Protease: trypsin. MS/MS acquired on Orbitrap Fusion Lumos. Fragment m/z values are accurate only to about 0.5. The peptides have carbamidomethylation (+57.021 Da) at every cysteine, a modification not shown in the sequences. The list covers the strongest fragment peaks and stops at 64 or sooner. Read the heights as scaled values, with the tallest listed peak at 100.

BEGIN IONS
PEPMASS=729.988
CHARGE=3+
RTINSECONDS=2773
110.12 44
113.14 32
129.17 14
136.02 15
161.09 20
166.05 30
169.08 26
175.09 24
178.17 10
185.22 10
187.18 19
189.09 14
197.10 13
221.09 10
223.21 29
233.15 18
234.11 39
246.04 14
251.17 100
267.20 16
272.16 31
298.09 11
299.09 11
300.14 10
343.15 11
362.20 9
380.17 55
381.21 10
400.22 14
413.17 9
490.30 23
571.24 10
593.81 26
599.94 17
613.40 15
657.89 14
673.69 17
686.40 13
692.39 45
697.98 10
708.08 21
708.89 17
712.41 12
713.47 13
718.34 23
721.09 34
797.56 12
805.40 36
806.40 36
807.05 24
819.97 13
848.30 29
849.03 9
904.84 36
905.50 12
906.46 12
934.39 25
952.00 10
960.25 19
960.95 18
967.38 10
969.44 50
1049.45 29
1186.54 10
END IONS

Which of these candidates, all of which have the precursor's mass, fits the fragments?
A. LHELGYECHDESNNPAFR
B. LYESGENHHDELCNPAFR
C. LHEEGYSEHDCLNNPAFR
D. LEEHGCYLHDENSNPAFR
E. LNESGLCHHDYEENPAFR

Choose A, LHELGYECHDESNNPAFR.

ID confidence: 99%
Assignments: imm. H 110.12 | imm. Y 136.02 | y1 175.09 | y3^2 197.10 | a2 223.21 | b2-H2O 233.15 | b2 251.17 | b3-H2O 362.20 | b3 380.17 | b3 isotope 381.21 | y4 490.30 | y10^2 593.81 | y11^2 673.69 | b11^2 692.39 | b6 713.47 | y6 718.34 | y7 805.40 | y13^2 819.97 | y14^2 848.30 | y15^2 904.84 | y8 934.39 | y16^2 969.44 | y9 1049.45 | y10 1186.54